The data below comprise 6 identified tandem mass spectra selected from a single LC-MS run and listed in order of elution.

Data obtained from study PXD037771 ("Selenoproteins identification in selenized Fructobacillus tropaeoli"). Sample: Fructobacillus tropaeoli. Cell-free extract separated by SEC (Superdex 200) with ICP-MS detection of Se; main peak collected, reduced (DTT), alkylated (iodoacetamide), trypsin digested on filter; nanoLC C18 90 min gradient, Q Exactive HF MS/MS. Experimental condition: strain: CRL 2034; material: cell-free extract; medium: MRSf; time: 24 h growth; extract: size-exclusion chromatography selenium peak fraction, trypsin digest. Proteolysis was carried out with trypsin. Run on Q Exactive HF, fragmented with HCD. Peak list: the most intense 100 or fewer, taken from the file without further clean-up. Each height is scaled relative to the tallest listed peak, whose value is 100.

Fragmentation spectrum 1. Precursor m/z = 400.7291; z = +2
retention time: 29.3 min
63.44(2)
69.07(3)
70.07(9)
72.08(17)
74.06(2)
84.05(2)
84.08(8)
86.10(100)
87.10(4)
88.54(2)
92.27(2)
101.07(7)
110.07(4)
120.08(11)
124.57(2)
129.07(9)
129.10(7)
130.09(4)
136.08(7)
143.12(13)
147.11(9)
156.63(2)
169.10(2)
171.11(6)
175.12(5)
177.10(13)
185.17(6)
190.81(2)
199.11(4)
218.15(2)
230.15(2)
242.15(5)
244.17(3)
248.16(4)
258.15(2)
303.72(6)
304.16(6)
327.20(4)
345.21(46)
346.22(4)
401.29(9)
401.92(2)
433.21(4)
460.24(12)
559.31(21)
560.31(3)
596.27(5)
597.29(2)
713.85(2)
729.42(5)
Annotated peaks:
147.11	y1 +K
248.16	y2 +T
345.21	y3 +P
460.24	y4 +D
559.31	y5 +V
729.42	y7 +GI
129.07	b2 +AG
242.15	b3 +I
129.10	y1-H2O
130.09	y1-NH3
230.15	y2-H2O
327.20	y3-H2O
101.07	a2
143.12	int. GI-CO
171.11	int. GI
199.11	int. PT
70.07	imm P
72.08	imm V
74.06	imm T
84.08	imm K-NH3
86.10	imm L/I
87.10	imm L/I+i
346.22	y3+i
560.31	y5+i
Sequence: AGIVDPTK (confidence 99%)
Chemical formula: C35H61N9O12
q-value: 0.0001
Species: Fructobacillus tropaeoli
Neutral mass: 799.444 Da

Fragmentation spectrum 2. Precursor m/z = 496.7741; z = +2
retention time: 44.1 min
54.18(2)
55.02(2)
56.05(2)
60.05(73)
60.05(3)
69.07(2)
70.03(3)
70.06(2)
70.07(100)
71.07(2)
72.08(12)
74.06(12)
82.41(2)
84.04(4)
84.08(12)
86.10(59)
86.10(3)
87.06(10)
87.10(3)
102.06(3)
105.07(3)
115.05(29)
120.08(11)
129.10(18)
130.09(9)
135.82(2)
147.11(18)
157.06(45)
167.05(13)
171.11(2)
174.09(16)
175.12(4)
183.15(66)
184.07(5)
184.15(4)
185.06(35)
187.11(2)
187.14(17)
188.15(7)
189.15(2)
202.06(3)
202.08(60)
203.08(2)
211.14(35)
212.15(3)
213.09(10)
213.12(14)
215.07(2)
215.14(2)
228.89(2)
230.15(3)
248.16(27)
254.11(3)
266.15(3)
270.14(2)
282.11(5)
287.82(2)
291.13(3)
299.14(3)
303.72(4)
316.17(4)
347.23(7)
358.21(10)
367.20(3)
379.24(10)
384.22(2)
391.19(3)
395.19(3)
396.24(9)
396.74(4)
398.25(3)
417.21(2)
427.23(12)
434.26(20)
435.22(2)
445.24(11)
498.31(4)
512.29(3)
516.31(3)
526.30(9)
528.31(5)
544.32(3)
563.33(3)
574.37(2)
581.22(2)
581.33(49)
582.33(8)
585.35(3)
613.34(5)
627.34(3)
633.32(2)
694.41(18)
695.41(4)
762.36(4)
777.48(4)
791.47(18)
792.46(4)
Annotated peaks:
147.11	y1 +K
248.16	y2 +T
347.23	y3 +V
434.26	y4 +S
581.33	y5 +F
694.41	y6 +L
791.47	y7 +P
396.24	y7²⁺
202.08	b2 +SN
299.14	b3 +P
129.10	y1-H2O
130.09	y1-NH3
230.15	y2-H2O
184.07	b2-H2O
185.06	b2-NH3
282.11	b3-NH3
395.19	b4-NH3
60.05	a1
174.09	a2
183.15	int. PL-CO
187.11	int. SV
211.14	int. PL
358.21	int. PLF
445.24	int. PLFS
544.32	int. PLFSV
70.07	imm P
72.08	imm V
74.06	imm T
84.08	imm K-NH3
86.10	imm L/I
87.06	imm N
120.08	imm F
71.07	imm P+i
87.10	imm L/I+i
184.15	int. PL-CO+i
203.08	b2+i
212.15	int. PL+i
396.74	y7²⁺+i
582.33	y5+i
792.46	y7+i
Sequence: SNPLFSVTK (confidence 99%)
Chemical formula: C45H73N11O14
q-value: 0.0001
Species: Fructobacillus tropaeoli
Neutral mass: 991.534 Da

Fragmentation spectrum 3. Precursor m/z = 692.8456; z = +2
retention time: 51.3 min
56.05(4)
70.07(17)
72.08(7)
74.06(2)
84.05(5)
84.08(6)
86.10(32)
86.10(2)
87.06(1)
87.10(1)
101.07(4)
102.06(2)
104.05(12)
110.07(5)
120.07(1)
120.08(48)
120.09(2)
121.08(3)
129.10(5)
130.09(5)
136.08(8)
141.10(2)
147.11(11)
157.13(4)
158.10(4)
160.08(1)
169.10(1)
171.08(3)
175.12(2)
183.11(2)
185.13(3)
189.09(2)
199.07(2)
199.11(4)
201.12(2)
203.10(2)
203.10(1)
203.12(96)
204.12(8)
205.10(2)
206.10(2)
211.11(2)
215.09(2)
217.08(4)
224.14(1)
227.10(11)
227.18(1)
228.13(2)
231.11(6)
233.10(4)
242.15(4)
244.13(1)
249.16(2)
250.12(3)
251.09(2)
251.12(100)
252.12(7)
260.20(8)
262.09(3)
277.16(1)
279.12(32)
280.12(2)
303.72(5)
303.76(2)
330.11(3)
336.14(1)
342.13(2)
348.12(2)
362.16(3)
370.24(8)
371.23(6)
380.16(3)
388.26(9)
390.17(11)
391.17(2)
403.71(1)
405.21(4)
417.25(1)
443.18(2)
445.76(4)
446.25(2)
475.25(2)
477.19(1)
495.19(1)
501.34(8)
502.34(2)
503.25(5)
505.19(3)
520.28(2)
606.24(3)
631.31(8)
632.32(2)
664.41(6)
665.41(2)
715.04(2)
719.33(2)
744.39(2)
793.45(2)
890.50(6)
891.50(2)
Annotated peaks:
147.11	y1 +K
260.20	y2 +I
388.26	y3 +Q
501.34	y4 +I
664.41	y5 +Y
793.45	y6 +E
890.50	y7 +P
445.76	y7²⁺
279.12	b2 +FM
380.16	b3 +T
495.19	b4 +D
129.10	y1-H2O
130.09	y1-NH3
370.24	y3-H2O
371.23	y3-NH3
362.16	b3-H2O
251.12	a2
189.09	int. TD-CO
199.07	int. TD-H2O
199.11	int. PE-CO
205.10	int. MT-CO
215.09	int. MT-H2O
217.08	int. TD
227.10	int. PE
233.10	int. MT
242.15	int. IQ
249.16	int. YI-CO
277.16	int. YI
330.11	int. MTD-H2O
342.13	int. DPE
348.12	int. MTD
390.17	int. PEY
405.21	int. YIQ
443.18	int. TDPE
503.25	int. PEYI
505.19	int. DPEY
631.31	int. PEYIQ
70.07	imm P
74.06	imm T
84.05	imm E-H2O
84.08	imm K-NH3
86.10	imm L/I
101.07	imm Q
102.06	imm E
104.05	imm M
120.08	imm F
136.08	imm Y
87.10	imm L/I+i
121.08	imm F+i
252.12	a2+i
280.12	b2+i
391.17	int. PEY+i
665.41	y5+i
891.50	y7+i
Sequence: FMTDPEYIQIK (confidence 99%)
Chemical formula: C64H97N13O19S
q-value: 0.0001
Neutral mass: 1383.677 Da

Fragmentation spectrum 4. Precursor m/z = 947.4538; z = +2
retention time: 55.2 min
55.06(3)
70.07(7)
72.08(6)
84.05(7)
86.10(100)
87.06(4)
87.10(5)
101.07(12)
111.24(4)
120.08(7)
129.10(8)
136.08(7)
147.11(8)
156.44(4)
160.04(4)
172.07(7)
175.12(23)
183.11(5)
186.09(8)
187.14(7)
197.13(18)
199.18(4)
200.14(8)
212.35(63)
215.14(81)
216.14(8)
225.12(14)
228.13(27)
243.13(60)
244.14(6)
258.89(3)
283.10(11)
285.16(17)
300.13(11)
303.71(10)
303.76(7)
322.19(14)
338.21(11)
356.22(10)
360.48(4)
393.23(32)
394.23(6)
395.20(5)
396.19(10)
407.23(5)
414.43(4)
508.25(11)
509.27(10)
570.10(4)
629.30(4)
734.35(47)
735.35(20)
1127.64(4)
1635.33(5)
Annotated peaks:
175.12	y1 +R
322.19	y2 +F
393.23	y3 +A
508.25	y4 +D
734.35	y6 +PE
243.13	b2 +EI
356.22	b3 +L
225.12	b2-H2O
338.21	b3-H2O
509.27	b5-H2O
215.14	a2
172.07	int. NG
186.09	int. GQ
200.14	int. LN-CO
228.13	int. LN
285.16	int. LNG
300.13	int. NGQ
70.07	imm P
84.05	imm E-H2O
86.10	imm L/I
87.06	imm N
101.07	imm Q
120.08	imm F
136.08	imm Y
87.10	imm L/I+i
216.14	a2+i
244.14	b2+i
394.23	y3+i
735.35	y6+i
Sequence: EILNGQYDNLPEDAFR (confidence 90%)
Chemical formula: C83H124N22O29
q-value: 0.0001
Species: Fructobacillus tropaeoli
Neutral mass: 1892.893 Da

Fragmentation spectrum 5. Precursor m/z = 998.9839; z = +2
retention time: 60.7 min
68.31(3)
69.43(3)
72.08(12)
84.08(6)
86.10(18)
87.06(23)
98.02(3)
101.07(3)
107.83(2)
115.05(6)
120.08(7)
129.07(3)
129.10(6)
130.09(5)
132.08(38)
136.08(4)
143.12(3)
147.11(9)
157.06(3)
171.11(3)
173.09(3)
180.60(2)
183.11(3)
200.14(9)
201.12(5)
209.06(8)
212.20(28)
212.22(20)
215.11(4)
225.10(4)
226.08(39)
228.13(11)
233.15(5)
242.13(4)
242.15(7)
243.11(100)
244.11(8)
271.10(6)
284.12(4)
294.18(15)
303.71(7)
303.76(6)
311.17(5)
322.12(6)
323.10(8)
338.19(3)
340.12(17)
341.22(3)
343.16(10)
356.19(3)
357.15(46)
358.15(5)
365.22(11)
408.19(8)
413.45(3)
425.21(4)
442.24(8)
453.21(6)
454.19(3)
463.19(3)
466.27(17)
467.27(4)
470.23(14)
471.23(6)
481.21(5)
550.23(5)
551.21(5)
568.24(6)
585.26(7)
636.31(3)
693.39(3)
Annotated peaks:
147.11	y1 +K
294.18	y2 +F
365.22	y3 +A
466.27	y4 +T
693.39	y6 +NI
243.11	b2 +NQ
357.15	b3 +N
470.23	b4 +I
585.26	b5 +D
129.10	y1-H2O
130.09	y1-NH3
225.10	b2-H2O
226.08	b2-NH3
340.12	b3-NH3
453.21	b4-NH3
568.24	b5-NH3
87.06	a1
215.11	a2
442.24	a4
173.09	int. TA
200.14	int. NI-CO
228.13	int. NI
343.16	int. NID
356.19	int. QNI
84.08	imm K-NH3
86.10	imm L/I
101.07	imm Q
120.08	imm F
244.11	b2+i
467.27	y4+i
Sequence: NQNIDITNFEDNITAFK (confidence 99%)
Chemical formula: C87H133N23O31
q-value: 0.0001
Neutral mass: 1995.953 Da

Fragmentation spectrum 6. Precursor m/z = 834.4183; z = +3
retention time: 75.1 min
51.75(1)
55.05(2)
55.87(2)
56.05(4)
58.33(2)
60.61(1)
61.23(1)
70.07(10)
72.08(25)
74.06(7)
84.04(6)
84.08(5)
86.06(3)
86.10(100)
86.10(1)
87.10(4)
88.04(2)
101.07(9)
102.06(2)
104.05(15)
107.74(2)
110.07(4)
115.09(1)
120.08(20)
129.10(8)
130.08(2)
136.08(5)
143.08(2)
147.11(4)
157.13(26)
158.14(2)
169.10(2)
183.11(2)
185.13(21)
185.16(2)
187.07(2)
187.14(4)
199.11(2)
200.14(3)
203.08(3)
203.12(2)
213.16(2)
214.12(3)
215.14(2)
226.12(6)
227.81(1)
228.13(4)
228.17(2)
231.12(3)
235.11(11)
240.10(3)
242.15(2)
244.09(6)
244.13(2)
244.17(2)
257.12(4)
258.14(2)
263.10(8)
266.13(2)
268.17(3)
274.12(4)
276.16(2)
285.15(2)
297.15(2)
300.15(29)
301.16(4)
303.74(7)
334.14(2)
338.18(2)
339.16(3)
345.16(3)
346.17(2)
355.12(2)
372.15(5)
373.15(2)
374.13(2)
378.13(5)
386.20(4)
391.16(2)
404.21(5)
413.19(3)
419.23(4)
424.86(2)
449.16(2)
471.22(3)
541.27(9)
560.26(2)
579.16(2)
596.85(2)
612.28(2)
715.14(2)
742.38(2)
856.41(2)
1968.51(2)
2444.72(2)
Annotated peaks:
147.11	y1 +K
74.06	y1²⁺
276.16	y2 +E
404.21	y3 +Q
541.27	y4 +H
856.41	y7 +DSI
185.13	b2 +LA
300.15	b3 +D
129.10	y1-H2O
130.08	y1-NH3
258.14	y2-H2O
386.20	y3-H2O
157.13	a2
115.09	int. AA-CO
143.08	int. AA
185.16	int. LV-CO
187.07	int. AD
187.14	int. TL-CO
200.14	int. QV-CO
203.08	int. MA
203.12	int. VM-CO
213.16	int. LV
214.12	int. AAA
215.14	int. TL
226.12	int. AAT-H2O
228.13	int. QV
231.12	int. VM
235.11	int. DF-CO
244.09	int. DQ
244.13	int. AAT
257.12	int. QQ
263.10	int. DF
266.13	int. HQ
274.12	int. MAA
285.15	int. AAAA
334.14	int. ADF
338.18	int. SIH
345.16	int. MAAA
372.15	int. DQQ
378.13	int. DFD
391.16	int. FDQ
449.16	int. ADFD
471.22	int. DQQV
72.08	imm V
84.04	imm E-H2O
84.08	imm K-NH3
86.10	imm L/I
88.04	imm D
101.07	imm Q
102.06	imm E
104.05	imm M
110.07	imm H
120.08	imm F
87.10	imm L/I+i
158.14	a2+i
301.16	b3+i
Sequence: LADFDQQVMAAAATLVDSIHQEK (confidence 90%)
Chemical formula: C108H173N29O37S
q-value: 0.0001
Species: Fructobacillus tropaeoli
Neutral mass: 2500.233 Da